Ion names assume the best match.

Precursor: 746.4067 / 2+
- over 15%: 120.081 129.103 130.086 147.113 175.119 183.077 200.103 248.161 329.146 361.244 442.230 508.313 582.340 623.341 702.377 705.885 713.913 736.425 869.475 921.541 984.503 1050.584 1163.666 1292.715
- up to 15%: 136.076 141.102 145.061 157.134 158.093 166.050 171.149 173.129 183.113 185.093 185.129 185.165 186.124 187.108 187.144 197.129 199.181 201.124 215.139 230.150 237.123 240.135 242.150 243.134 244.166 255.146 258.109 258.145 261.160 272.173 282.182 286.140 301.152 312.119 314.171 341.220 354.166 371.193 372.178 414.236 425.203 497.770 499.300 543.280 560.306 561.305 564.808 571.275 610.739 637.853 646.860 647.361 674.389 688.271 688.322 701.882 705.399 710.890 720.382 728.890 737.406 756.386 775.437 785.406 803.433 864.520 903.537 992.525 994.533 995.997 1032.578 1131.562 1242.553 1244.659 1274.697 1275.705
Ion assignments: 147.113 = y1, 248.161 = y2, 361.244 = y3, 508.313 = y4, 623.341 = y5, 736.425 = y6, 864.520 = y7, 921.541 = y8, 1050.584 = y9, 1163.666 = y10, 582.340 = y10^2, 1292.715 = y11, 646.860 = y11^2, 710.890 = y12^2, 200.103 = b2, 329.146 = b3, 442.230 = b4, 571.275 = b5, 756.386 = b7, 869.475 = b8, 984.503 = b9, 1131.562 = b10, 1244.659 = b11, 129.103 = y1-18, 130.086 = y1-17, 230.150 = y2-18, 903.537 = y8-18, 1032.578 = y9-18, 1274.697 = y11-18, 637.853 = y11-18^2, 701.882 = y12-18^2, 702.377 = y12-17^2, 183.077 = b2-17, 312.119 = b3-17, 425.203 = b4-17, 301.152 = a3, 414.236 = a4, 543.280 = a5, 737.406 = prec-18^2, 186.124 = internal GK, 187.144 = internal LT-28, 197.129 = internal LT-18, 215.139 = internal LT, 243.134 = internal EL, 258.109 = internal QE, 261.160 = internal FL, 354.166 = internal ELE-18, 371.193 = internal QEL, 372.178 = internal ELE, 120.081 = imm F, 647.361 = y11^2 iso1, 1275.705 = y11-18 iso1
Putative peptide: AQELEGKLN(+0.98)FLTK (secure)
Precursor error: +0.5 ppm | Intensity explained: 77% | Backbone bonds with an ion: 12 of 12 | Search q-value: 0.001 | From protein: Apolipoprotein L2 (APOL2, Q9BQE5) | Residues: 314-326 | Stretches of unproven order: none

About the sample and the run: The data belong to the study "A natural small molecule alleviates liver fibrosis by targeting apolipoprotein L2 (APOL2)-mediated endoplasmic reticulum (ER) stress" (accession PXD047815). Origin (species): Homo sapiens. The sample: strain: LX-2; material: cell lysate; treatment: TGF-β1. Enzymatic digestion was performed using trypsin. Spectra were acquired by HCD fragmentation; the instrument was Q Exactive.